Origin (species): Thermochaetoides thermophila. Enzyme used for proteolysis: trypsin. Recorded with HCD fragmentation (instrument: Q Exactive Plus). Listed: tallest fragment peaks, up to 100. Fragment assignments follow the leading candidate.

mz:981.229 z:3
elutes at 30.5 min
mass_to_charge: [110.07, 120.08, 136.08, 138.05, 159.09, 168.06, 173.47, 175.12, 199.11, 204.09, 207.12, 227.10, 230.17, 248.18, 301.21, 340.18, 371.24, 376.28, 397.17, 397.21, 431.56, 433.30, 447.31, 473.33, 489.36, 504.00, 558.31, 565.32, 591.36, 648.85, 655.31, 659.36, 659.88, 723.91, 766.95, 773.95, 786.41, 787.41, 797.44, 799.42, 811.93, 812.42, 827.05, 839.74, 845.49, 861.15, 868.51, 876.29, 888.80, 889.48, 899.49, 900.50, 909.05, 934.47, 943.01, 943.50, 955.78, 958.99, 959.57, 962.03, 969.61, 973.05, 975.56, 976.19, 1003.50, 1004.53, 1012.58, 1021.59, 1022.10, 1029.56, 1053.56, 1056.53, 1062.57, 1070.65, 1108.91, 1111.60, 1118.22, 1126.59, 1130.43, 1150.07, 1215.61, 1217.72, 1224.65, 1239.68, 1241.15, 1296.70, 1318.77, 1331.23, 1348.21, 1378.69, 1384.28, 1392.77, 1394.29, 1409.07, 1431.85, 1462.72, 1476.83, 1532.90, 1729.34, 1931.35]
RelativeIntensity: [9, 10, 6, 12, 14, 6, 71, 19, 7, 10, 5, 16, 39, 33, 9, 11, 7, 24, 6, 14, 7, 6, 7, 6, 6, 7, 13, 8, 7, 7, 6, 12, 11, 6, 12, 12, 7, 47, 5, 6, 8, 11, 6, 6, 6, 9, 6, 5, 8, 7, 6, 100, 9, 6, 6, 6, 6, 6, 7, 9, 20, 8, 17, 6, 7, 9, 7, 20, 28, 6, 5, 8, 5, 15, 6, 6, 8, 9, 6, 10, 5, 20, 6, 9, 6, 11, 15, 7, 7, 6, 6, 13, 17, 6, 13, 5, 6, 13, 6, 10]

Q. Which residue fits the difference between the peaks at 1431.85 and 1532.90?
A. Peak-to-peak difference 101.05; matches threonine (T), residue mass 101.05.

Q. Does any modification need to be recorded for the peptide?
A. Yes, record a TMT 6/10/11-plex tag on the N-terminus and a TMT 6/10/11-plex tag on K20.

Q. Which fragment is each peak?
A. 120.08 = Imm-F, 175.12 = y(1), 230.17 = cleaved tag, 301.21 = b(1), 340.18 = internal IPE, 371.24 = y(3), 397.21 = internal PELG, 558.31 = b(3), 659.36 = b(4), 659.88 = y(10)^2+, 766.95 = y(12)^2+, 787.41 = b(5), 900.50 = b(6), 969.61 = y(7), 975.56 = parent-NH3^3+, 1021.59 = y(17)^2+, 1022.10 = y(17)^2+ M+1, 1070.65 = y(8), 1126.59 = b(8), 1217.72 = y(9), 1239.68 = b(9), 1296.70 = b(10), 1318.77 = y(10), 1384.28 = b(22)^2+, 1431.85 = y(11), 1532.90 = y(12)

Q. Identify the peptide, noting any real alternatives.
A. [TMT6plex]-AQETQIPELGITLTFTGPSK[TMT6plex]PVR
Confidence: 99%

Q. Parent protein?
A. Trafficking protein particle complex II-specific subunit 65 IgD3 domain-containing protein (CTHT_0059970, G0SEW8, Chaetomium thermophilum), residues 441 to 463.